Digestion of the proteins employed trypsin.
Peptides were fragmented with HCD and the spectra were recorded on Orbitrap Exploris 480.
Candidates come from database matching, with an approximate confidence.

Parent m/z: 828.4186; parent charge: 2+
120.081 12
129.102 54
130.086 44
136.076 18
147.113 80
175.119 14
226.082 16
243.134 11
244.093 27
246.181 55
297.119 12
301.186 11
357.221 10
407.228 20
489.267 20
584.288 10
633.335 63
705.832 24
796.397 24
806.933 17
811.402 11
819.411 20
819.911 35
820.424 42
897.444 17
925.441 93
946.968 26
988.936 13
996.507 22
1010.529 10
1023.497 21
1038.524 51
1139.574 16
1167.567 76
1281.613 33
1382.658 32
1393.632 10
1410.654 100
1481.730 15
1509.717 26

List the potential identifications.
  RFTIDYELENEVK	99%

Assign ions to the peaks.
147.113 (y1), 246.181 (y2), 489.267 (y4), 1023.497 (y8), 633.335 (b5), 796.397 (b6), 925.441 (b7), 1038.524 (b8), 1167.567 (b9), 584.288 (b9^2), 1281.613 (b10), 1410.654 (b11), 705.832 (b11^2), 1509.717 (b12), 129.102 (y1-18), 130.086 (y1-17), 1393.632 (b11-17), 897.444 (a7), 1010.529 (a8), 1139.574 (a9), 1382.658 (a11), 1481.730 (a12), 819.411 (parent-18^2), 819.911 (parent-17^2), 226.082 (int. EN-18), 243.134 (int. EL), 244.093 (int. EN), 120.081 (imm. F), 136.076 (imm. Y)

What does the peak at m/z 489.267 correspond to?
m/z 489.267 represents y4, namely the last 4 residues (NEVK), charge 1+.

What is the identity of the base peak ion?
You are looking at b11 at m/z 1410.654, which corresponds to the first 11 residues (RFTIDYELENE), charge 1+.

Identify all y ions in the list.
y1, y2, y4 and y8.

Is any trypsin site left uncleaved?
The chain stayed uncut after R1, which makes 1.